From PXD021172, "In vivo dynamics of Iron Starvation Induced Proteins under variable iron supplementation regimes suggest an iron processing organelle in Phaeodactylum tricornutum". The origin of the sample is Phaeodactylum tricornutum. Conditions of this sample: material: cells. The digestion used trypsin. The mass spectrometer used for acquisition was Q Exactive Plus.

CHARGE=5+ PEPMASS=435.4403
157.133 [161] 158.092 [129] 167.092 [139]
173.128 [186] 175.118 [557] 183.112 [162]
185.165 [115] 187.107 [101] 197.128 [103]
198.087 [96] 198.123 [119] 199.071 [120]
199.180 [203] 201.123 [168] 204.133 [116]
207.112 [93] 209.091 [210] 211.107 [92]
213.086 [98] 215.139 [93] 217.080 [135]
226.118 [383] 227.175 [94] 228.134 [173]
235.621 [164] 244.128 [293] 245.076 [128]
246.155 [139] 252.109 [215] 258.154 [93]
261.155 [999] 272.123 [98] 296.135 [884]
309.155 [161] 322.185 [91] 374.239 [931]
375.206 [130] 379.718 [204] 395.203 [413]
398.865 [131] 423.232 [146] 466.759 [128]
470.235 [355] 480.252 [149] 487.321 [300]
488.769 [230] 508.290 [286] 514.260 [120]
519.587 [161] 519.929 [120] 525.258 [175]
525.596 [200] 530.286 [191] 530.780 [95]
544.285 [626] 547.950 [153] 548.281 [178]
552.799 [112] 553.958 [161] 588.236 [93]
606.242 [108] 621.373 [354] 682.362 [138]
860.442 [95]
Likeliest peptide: TH[Carbamidomethyl]VILHSNQKDENLLINK - 40%; else [Carbamidomethyl]-THVILHSNQKDENLLINK - 30%
Too few site-determining ions to place the modification firmly.
Peaks accounted for (first sequence): y2 = 261.155, y3 = 374.239, y4 = 487.321, b2 = 296.135, b3 = 395.203, b4 = 508.290, b5 = 621.373, b6^2 = 379.718, b7^2 = 423.232, b8^2 = 480.252, b9^2 = 544.285, b13^3 = 525.258, y2-NH3 = 244.128, internal IL-CO = 199.180, internal DE-CO = 217.080, internal IL = 227.175, internal NL = 228.134, internal DE = 245.076, b13^3 iso1 = 525.596